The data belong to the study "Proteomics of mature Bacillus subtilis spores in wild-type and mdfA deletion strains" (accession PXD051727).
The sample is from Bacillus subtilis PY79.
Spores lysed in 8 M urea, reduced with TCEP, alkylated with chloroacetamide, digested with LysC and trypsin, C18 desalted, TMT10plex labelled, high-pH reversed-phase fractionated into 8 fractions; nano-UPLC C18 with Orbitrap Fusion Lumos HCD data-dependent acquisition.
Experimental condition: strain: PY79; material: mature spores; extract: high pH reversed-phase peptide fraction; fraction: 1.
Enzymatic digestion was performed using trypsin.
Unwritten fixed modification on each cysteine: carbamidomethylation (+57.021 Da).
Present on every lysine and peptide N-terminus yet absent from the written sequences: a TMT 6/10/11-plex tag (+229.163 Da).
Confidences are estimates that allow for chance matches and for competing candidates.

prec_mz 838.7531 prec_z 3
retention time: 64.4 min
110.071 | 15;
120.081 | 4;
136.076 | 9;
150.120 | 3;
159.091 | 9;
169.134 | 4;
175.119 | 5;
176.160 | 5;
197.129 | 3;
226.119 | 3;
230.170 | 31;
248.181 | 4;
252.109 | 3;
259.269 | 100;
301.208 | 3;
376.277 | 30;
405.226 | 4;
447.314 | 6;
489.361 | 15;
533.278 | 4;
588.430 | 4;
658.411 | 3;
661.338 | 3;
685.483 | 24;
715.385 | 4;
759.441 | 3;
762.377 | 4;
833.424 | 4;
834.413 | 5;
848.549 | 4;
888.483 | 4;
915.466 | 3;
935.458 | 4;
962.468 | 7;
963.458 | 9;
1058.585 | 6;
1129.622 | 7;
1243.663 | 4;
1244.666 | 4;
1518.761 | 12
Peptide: TSNETAEWEDGN(deam)TYPVIK as its M+1 isotope
Reliability: 85%
Close rivals: TSN(deam)ETAEWEDGNTYPVIK as its M+1 isotope [5%]
Mods: deamidation on N12 | Chemical formula: C105[13C]8H171N23[15N]2O39 | Calculated mass: 2512.2375 Da | Taxon: Bacillus subtilis | Precursor neutral mass: 2513.237 Da (M+1 peak)
Annotated peaks for the first candidate:
mz,ion
376.277,y1
489.361,y2
588.430,y3
685.483,y4
848.549,y5
661.338,b4
833.424,b6
962.468,b7
136.076,immonium Y
159.091,immonium W
230.170,intact tag